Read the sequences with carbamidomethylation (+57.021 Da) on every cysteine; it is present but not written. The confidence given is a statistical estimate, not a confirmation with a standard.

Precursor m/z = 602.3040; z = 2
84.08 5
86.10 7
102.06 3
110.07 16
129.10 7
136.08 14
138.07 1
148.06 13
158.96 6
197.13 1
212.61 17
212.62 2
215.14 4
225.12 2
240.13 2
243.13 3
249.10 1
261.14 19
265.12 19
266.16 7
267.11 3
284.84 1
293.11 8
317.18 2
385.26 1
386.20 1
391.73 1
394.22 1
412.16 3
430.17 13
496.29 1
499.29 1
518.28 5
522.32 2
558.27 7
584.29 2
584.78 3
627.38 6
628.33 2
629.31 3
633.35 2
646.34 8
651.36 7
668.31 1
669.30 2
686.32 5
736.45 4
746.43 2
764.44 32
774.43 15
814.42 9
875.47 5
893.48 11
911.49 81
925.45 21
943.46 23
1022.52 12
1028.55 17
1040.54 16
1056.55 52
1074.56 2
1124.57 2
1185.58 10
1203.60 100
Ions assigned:
m/z 84.08: immonium K-NH3
m/z 86.10: immonium L/I
m/z 102.06: immonium E
m/z 110.07: immonium H
m/z 136.08: immonium Y
m/z 148.06: y1
m/z 243.13: y2-H2O
m/z 249.10: int(EH-H2O)
m/z 261.14: y2
m/z 265.12: a2
m/z 266.16: int(HK)
m/z 267.11: int(EH)
m/z 293.11: b2
m/z 385.26: int(KQK)
m/z 386.20: int(QKE)
m/z 394.22: int(HKQ)
m/z 412.16: b3-H2O
m/z 430.17: b3
m/z 499.29: int(QKEL)
m/z 518.28: y4
m/z 522.32: int(HKQK)
m/z 558.27: b4
m/z 628.33: y5-H2O
m/z 629.31: y5-NH3
m/z 646.34: y5
m/z 668.31: b5-H2O
m/z 669.30: b5-NH3
m/z 686.32: b5
m/z 774.43: y6
m/z 814.42: b6
m/z 893.48: y7-H2O
m/z 911.49: y7
m/z 925.45: b7-H2O
m/z 943.46: b7
m/z 1022.52: y8-H2O
m/z 1028.55: a8
m/z 1040.54: y8
m/z 1056.55: b8
m/z 1203.60: precursor
Rank 1: YEHKQKELE
ID confidence: secure, 99%
Modified residues: none; Chemical formula: C53H82N14O18; Monoisotopic mass: 1202.5932 Da; Precursor mass error: +0.2 ppm; Bonds covered: 8 of 8; Source protein: Heat shock-related 70 kDa protein 2 (HSPA2, P54652); Residues: 595-603; Taxon: Homo sapiens; Measured neutral mass: 1202.593 Da

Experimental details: Species sampled: Homo sapiens. Conditions of this sample: strain: Sf9 insect cells (expression host); material: purified recombinant Sgk3 protein; extract: GluC digest. Enzyme used for proteolysis: Glu-C. MS used: Q Exactive. Multiply charged fragments may be listed at their singly charged m/z, since the data were charge-deconvoluted.